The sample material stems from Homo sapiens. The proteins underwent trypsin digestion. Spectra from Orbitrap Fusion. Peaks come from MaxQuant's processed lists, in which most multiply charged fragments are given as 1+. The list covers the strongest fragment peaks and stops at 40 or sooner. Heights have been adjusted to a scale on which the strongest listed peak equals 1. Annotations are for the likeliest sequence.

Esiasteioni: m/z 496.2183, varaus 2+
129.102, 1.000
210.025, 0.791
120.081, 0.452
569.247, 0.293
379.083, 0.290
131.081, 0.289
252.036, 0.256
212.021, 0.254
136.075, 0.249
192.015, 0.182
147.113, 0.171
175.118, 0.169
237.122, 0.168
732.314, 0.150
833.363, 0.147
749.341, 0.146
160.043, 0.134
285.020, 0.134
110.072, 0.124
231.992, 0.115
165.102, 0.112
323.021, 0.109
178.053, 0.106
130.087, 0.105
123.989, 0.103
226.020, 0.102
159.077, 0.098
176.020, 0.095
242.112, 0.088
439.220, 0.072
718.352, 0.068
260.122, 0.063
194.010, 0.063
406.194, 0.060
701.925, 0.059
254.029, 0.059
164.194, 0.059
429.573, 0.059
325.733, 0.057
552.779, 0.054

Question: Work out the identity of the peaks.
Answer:
mz,ion
569.25,y4
131.08,a2
136.08,immonium Y
175.12,y1
732.31,y5
833.36,y6
159.08,b2
242.11,b3-H2O
260.12,b3
406.19,y3

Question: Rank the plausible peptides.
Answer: SATYYC(+57.02)AR
How sure: 0.99

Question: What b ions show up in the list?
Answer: b2 and b3.

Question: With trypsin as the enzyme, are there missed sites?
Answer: Missed cleavages: none.

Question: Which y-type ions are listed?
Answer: y1, y3, y4, y5 and y6.

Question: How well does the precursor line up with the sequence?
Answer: A theoretical m/z of 496.2187 puts the error at -0.9 ppm.